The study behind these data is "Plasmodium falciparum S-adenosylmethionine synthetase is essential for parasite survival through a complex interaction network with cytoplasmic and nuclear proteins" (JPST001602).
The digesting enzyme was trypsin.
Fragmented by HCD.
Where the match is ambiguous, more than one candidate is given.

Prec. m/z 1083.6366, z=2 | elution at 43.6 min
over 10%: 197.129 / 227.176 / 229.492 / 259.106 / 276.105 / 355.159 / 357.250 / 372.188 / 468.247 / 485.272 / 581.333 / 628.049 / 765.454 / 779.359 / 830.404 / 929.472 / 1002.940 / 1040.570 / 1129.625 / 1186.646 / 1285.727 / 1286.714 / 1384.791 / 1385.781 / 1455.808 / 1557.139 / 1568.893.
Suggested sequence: ILNSGLLAVVGPYEINGVPLK, fairly high, 90%
Modified residues: none | Precursor error: +5.8 ppm | Share of listed intensity explained: 67% | Measured neutral mass: 2165.259 Da | Stretches of unproven order: N3-G5, P12-V18, P19-K21
Fragment matches: internal VP = 197.129, b2 = 227.176, internal NSG = 259.106, y3 = 357.250, internal LNSG = 372.188, b5-NH3 = 468.247, b5 = 485.272, b6-NH3 = 581.333, b8-NH3 = 765.454, y10 = 1129.625, y11 = 1186.646, y12 = 1285.727, y13 = 1384.791, y14 = 1455.808, y15 = 1568.893